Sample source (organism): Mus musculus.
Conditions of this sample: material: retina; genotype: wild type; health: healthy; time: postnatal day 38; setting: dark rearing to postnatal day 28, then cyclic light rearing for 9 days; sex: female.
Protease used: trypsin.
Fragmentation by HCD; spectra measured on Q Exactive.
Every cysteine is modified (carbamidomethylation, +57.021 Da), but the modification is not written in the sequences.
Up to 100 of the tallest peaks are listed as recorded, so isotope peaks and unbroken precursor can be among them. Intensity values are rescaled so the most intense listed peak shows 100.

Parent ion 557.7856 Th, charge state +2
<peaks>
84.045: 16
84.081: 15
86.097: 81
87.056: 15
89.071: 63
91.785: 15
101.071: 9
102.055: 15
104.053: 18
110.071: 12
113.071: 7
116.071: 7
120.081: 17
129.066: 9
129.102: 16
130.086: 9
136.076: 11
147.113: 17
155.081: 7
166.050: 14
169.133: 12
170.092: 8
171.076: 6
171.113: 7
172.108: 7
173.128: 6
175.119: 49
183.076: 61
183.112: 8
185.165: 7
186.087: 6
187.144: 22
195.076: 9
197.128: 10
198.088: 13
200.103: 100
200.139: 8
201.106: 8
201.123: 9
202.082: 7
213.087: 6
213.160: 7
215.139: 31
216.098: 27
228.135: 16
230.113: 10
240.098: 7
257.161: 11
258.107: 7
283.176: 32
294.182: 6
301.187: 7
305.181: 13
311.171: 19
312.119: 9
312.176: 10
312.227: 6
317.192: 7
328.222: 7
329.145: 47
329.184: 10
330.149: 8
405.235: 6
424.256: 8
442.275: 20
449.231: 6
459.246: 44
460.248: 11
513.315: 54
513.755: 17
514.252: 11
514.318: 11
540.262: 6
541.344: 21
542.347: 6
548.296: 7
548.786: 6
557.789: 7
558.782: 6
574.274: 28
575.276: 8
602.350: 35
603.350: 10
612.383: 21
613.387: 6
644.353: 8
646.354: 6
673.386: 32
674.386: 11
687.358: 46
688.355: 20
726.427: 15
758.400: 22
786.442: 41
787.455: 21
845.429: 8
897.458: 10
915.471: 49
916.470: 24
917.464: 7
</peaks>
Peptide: AQEVLDFHR
Conf.: confident, 99%
Lower-ranked matches: none in contention
Elemental formula: C49H75N15O15; Precursor mass error: -0.1 ppm; Matched intensity: 42%; Cleavages seen: 6 of 8; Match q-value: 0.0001; Source protein: Retinol-binding protein 3 (Rbp3, P49194); Protein positions: 624-632; Protein's organism: Mus musculus; Residues the ladder does not order: A1-Q2, F7-H8
Fragment ions:
175.119,y1
459.246,y3
574.274,y4
687.358,y5
915.471,y7
200.103,b2
329.145,b3
897.458,y7-H2O
449.231,y7-H2O 2+
513.755,y8-NH3 2+
183.076,b2-NH3
312.119,b3-NH3
172.108,a2
84.045,E-H2O immonium
86.097,L/I immonium
101.071,Q immonium
102.055,E immonium
110.071,H immonium
120.081,F immonium
201.106,b2 iso1
330.149,b3 iso1
460.248,y3 iso1
514.252,y8-NH3 2+ iso1
575.276,y4 iso1
688.355,y5 iso1
916.470,y7 iso1
Looks chimeric with: RTALVANTSNMPVAAR (3+, m/z 557.97): y3 317.192, b4 442.275, y5 513.315, b5 541.344, b6 612.383, y6 644.353, b7 726.427, y7 758.400, y8 845.429